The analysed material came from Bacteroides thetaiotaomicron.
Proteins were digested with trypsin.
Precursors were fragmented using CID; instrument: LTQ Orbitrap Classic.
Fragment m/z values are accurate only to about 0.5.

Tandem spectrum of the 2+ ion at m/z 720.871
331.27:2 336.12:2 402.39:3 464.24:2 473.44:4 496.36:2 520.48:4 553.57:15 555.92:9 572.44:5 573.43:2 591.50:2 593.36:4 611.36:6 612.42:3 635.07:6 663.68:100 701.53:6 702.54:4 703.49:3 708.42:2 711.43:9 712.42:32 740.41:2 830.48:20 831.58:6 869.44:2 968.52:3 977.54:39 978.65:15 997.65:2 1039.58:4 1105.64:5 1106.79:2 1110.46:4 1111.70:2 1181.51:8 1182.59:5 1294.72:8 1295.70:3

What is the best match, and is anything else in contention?
DGYKFEEVAAAIK (confidence 0.99)

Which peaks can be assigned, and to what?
[(331.27, "y3"), (402.39, "y4"), (473.44, "y5"), (572.44, "y6"), (701.53, "y7"), (830.48, "y8"), (977.54, "y9"), (1105.64, "y10"), (553.57, "y10^2"), (635.07, "y11^2"), (663.68, "y12^2"), (336.12, "b3"), (464.24, "b4"), (611.36, "b5"), (740.41, "b6"), (869.44, "b7"), (968.52, "b8"), (1039.58, "b9"), (1110.46, "b10"), (555.92, "b10^2"), (1181.51, "b11"), (1294.72, "b12"), (593.36, "b5-18"), (711.43, "precursor-18^2"), (573.43, "y6 13C"), (612.42, "b5 13C"), (831.58, "y8 13C"), (978.65, "y9 13C"), (1106.79, "y10 13C"), (1182.59, "b11 13C"), (1295.70, "b12 13C")]

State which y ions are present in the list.
y3, y4, y5, y6, y7, y8, y9, y10, y11 and y12.

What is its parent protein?
Meso-diaminopimelate D-dehydrogenase (KHY35_18925, A0A943HT58), residues 189 to 201 (not unique: other genes encoding it, 2).

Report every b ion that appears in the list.
b3, b4, b5, b6, b7, b8, b9, b10, b11 and b12.

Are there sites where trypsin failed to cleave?
Missed cleavage count: 1; located after K4.